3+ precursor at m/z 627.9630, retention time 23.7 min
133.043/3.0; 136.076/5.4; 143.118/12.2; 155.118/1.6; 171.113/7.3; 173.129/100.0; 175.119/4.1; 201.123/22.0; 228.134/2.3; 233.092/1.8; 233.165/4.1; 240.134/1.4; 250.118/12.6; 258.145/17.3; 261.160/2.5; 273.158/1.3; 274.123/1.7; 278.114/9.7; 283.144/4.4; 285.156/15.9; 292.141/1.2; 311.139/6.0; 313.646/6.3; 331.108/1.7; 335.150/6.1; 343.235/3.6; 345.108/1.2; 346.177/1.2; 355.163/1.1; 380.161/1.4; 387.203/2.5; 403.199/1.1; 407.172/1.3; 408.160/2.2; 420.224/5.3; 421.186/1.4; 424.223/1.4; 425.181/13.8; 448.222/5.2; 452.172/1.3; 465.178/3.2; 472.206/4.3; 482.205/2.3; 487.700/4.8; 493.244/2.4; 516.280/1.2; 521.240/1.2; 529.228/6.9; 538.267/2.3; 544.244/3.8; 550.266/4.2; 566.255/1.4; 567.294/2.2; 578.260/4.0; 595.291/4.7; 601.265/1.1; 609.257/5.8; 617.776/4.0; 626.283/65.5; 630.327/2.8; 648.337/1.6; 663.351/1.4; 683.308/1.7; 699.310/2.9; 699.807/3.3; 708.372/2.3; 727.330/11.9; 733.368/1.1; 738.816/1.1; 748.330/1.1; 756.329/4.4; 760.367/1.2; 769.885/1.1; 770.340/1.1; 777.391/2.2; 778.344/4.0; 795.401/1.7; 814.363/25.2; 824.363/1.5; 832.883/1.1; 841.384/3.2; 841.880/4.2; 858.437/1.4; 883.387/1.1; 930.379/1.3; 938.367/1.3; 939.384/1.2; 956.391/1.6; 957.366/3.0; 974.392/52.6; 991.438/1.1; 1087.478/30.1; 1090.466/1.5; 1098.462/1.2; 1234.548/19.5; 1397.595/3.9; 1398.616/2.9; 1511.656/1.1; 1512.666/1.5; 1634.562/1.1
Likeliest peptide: TVGINYFIC(cam)STPGHC(cam)R, firm
Mods: carbamidomethylation on C9 and carbamidomethylation on C15 | Molecular formula: C81H124N24O24S2 | Calculated monoisotopic mass: 1880.8662 Da | Explained intensity: 85% | Cleavages seen: 14 of 15 | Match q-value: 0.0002 | Protein match: Uclacyanin-2 (At2g44790, O80517) | Position in protein: 98-113 | Observed mass: 1880.867 Da
Annotated peaks: {"133.043": "imm C(cam)", "136.076": "imm Y", "143.118": "int. GI-CO", "171.113": "int. GI", "173.129": "a2", "175.119": "y1", "201.123": "b2", "228.134": "int. IN", "233.165": "int. FI-CO", "240.134": "b3-H2O", "250.118": "int. NY-CO", "258.145": "b3", "261.160": "int. FI", "274.123": "int. IC(cam)", "278.114": "int. NY", "283.144": "int. YF-CO", "285.156": "int. GIN", "292.141": "int. PGH", "311.139": "int. YF", "313.646": "y5^2+", "335.150": "y2", "355.163": "y6-H2O^2+", "424.223": "int. YFI", "425.181": "int. NYF", "448.222": "int. GINY", "452.172": "int. PGHC(cam)", "472.206": "y3", "487.700": "y8^2+", "529.228": "y4", "538.267": "int. INYF", "544.244": "y9^2+", "609.257": "y5-NH3", "617.776": "y10^2+", "626.283": "y5", "630.327": "b6-H2O", "648.337": "b6", "699.310": "y11^2+", "699.807": "y11^2+ iso1", "727.330": "y6", "756.329": "y12^2+", "777.391": "b7-H2O", "795.401": "b7", "814.363": "y7", "841.384": "y14^2+", "841.880": "y14^2+ iso1", "956.391": "y8-H2O", "957.366": "y8-NH3", "974.392": "y8", "1087.478": "y9", "1234.548": "y10", "1511.656": "y12", "1512.666": "y12 iso1"}

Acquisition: Digestion enzyme: trypsin. Note that the data were acquired on Q Exactive with HCD fragmentation.